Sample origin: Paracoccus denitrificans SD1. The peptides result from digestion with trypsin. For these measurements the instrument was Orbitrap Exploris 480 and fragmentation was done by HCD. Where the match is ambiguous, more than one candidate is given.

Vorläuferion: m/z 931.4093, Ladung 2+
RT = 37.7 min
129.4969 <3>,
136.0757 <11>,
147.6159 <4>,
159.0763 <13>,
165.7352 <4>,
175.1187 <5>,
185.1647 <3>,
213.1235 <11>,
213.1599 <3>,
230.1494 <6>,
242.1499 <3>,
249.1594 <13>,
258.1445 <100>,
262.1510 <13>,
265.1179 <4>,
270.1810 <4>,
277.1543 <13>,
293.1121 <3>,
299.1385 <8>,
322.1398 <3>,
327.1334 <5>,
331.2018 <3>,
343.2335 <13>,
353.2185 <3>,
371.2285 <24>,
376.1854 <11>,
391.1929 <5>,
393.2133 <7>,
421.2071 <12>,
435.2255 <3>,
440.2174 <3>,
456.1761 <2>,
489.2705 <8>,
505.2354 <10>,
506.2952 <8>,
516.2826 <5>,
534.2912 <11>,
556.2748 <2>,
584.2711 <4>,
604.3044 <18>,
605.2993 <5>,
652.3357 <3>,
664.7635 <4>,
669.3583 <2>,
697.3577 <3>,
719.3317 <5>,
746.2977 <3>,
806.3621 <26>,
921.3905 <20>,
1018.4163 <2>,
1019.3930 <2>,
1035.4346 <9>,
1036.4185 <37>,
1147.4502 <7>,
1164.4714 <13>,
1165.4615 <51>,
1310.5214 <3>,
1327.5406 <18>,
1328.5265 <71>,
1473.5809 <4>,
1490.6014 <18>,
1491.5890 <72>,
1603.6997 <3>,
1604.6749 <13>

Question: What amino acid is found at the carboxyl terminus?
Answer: Arginine, i.e. R.

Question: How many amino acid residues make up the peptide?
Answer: Number of residues: 16.

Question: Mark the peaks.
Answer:
136.0757: imm(Y)
159.0763: b2
175.1187: y1
185.1647: internal VI-CO
213.1599: internal VI
230.1494: a3
249.1594: internal IY-CO
258.1445: b3
262.1510: y2
265.1179: internal YE-CO
270.1810: internal GVI
277.1543: internal IY
293.1121: internal YE
299.1385: internal YY-CO
327.1334: internal YY
343.2335: a4
353.2185: b4-H2O
371.2285: b4
391.1929: y3
440.2174: internal IYY
456.1761: internal YYE
505.2354: y4
506.2952: a5
516.2826: b5-H2O
534.2912: b5
604.3044: y5
664.7635: y11++
669.3583: a6
697.3577: b6
719.3317: y6
746.2977: y12++
806.3621: y7
921.3905: y8
1018.4163: y9-H2O
1019.3930: y9-NH3
1036.4185: y9
1147.4502: y10-H2O
1165.4615: y10
1310.5214: y11-H2O
1328.5265: y11
1473.5809: y12-H2O
1491.5890: y12
1604.6749: y13

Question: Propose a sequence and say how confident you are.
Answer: TGVIYYEN[+0.9840]DSDVNESR (0.99)

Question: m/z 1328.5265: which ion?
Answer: Identity of m/z 1328.5265: y11 - the last 11 residues (YENDSDVNESR), charge 1+.

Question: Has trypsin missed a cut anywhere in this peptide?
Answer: Missed sites: 0.

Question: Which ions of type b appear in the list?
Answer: b2, b3, b4, b5 and b6.